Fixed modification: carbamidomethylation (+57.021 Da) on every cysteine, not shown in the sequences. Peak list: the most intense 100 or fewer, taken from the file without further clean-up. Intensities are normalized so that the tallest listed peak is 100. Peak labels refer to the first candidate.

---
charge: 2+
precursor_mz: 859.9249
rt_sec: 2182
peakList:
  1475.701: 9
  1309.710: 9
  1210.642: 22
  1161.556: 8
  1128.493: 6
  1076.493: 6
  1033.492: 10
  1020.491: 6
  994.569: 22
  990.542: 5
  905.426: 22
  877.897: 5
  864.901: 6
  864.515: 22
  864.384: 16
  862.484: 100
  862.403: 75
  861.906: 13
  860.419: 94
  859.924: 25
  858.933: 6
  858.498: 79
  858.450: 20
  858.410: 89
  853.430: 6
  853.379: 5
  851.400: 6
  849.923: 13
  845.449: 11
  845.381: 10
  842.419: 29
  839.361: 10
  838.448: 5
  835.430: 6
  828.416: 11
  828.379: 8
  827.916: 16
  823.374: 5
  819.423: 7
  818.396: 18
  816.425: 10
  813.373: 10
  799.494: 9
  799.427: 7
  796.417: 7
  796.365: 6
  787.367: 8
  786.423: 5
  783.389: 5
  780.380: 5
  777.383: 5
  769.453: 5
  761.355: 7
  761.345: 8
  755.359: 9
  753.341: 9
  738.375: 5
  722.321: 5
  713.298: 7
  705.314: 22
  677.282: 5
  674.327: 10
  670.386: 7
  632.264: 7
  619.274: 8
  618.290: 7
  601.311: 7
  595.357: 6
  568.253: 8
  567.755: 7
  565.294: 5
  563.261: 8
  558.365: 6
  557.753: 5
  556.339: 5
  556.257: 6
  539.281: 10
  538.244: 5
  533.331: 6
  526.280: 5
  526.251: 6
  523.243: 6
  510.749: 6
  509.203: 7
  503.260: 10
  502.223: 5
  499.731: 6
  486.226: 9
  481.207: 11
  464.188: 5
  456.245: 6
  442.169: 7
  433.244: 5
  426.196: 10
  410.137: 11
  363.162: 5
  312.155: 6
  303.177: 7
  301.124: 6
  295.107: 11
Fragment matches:
533.331,y5
670.386,y6 +H
769.453,y7 +V
994.569,y9 +PQ
1210.642,y11 +SE
1309.710,y12 +V
295.107,b2 +M[Oxidation]F
410.137,b3 +D
509.203,b4 +V
777.383,y14-H2O^2+
481.207,a4
851.400,precursor-NH3^2+
859.924,precursor^2+
Potential peptides:
1. M[Oxidation]FDVSEPQVHSIVSK | 90%
Mods: oxidation on M1
Mass error: +0.4 ppm
Cleavages seen: 7 of 14
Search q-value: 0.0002
Measured neutral mass: 1717.835 Da
Stretches of unproven order: M1-F2, S5-E6, P7-Q8, S11-K15
Another precursor seems to contribute: QISNLQQSISDAEQR (2+, m/z 858.93): y2 303.177, y6 705.314, y7 818.396, y8 905.426, y9 1033.492, y13 1475.701

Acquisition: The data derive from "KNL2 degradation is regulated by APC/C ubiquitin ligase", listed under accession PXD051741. The sample was sourced from Arabidopsis thaliana. Proteolytic enzyme: trypsin. Source instrument: maXis.